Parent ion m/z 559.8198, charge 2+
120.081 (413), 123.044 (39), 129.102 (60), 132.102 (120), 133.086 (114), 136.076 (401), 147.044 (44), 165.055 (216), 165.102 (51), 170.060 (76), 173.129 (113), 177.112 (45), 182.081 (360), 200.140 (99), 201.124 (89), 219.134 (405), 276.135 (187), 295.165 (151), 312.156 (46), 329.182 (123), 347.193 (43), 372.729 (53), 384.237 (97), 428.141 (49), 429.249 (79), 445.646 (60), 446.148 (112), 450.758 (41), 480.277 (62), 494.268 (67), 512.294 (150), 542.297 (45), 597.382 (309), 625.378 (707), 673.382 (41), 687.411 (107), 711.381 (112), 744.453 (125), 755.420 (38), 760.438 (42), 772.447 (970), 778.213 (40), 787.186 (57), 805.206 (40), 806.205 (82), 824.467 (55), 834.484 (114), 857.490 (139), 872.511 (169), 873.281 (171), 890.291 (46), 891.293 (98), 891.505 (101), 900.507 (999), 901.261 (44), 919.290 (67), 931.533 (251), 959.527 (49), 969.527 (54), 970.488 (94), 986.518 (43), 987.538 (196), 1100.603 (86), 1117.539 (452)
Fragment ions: y1 at 132.102, y2 at 219.134, y3 at 347.193, y7 at 891.505, b3 at 384.237, b4 at 512.294, b5 at 625.378, b6 at 772.447, b7 at 900.507, b7++ at 450.758, b8 at 987.538, y2-H2O at 201.124, y3-H2O at 329.182, b6-NH3 at 755.420, b8-H2O at 969.527, a2 at 200.140, a5 at 597.382, a6 at 744.453, a7 at 872.511, FQ internal at 276.135, imm. F at 120.081
Proposed sequence: NLRQIFQSL
Certainty: 99%
Not ruled out: nothing close
Formula: C50H83N15O14
Calculated monoisotopic mass: 1117.6244 Da
Stretches of unproven order: N1-L2

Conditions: Source species: Homo sapiens. Experimental condition: material: primary tumor tissue (colon); clinical group: colorectal adenocarcinoma; extract: HLA class I peptides (W6/32 immunoprecipitation). The peptides were measured without protease digestion. Run on Orbitrap Ascend.